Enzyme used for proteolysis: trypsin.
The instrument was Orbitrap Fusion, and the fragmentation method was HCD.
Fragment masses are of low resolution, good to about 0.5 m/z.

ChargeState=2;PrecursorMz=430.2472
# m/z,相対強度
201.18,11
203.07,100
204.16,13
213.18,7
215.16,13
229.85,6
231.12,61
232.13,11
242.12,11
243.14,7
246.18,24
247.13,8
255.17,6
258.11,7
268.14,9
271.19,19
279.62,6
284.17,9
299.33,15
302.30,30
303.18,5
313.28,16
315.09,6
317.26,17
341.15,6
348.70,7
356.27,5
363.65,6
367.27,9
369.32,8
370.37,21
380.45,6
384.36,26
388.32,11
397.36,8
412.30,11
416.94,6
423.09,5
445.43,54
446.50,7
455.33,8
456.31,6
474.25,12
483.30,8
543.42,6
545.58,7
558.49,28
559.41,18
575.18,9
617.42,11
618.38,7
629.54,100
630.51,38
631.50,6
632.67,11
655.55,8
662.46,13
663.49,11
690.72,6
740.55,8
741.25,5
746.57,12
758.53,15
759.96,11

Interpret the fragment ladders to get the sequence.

A precursor at m/z 430.2472 with charge 2+ means a neutral mass of 858.480 Da.

For the y series, read from the C-terminus and start from water plus a proton (19.018):
y2 246.18: +227.16 = a gap, perhaps A + R, or K/Q + V, or L/I + N
y3 317.26: +71.08 = A
y4 388.32: +71.06 = A
y5 445.43: +57.11 = G
y6 558.49: +113.06 = L/I
y7 629.54: +71.05 = A
y8 758.53: +128.99 = E
From: last y ion; to: whole peptide (MH+); difference: 100.96 = T

Reading from the N-terminal end, the b series starts at a proton (1.007):
b2 231.12: +230.11 = a gap, perhaps D + D, or E + T, or M + V
b3 302.30: +71.18 = A
b? 543.42: +241.12 = a gap, perhaps K/Q + L/I
From the last b ion to the whole peptide (MH+, less water): 298.06 = a gap, not read here

The steps fix TEALGAA{227.16}, where a mass stands for residues that they leave open. Any L could be I.

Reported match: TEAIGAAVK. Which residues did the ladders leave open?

VK accounts for the 227.16 gap (calc. 227.163).
Whole peptide: calculated 858.481 Da, measured 858.480.

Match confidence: 99%
Fragment matches: y2+ +VK 246.18 | y3+ +A 317.26 | y4+ +A 388.32 | y5+ +G 445.43 | y6+ +I 558.49 | y7+ +A 629.54 | y8+ +E 758.53 | b2+ +TE 231.12 | b3+ +A 302.30 | b6+ +IGA 543.42 | y3-H2O+ 299.33 | y8-H2O+ 740.55 | b2-H2O+ 213.18 | b3-H2O+ 284.17 | b4-H2O+ 397.36 | a2+ 203.07 | y5+ isotope 446.50 | y7+ isotope 630.51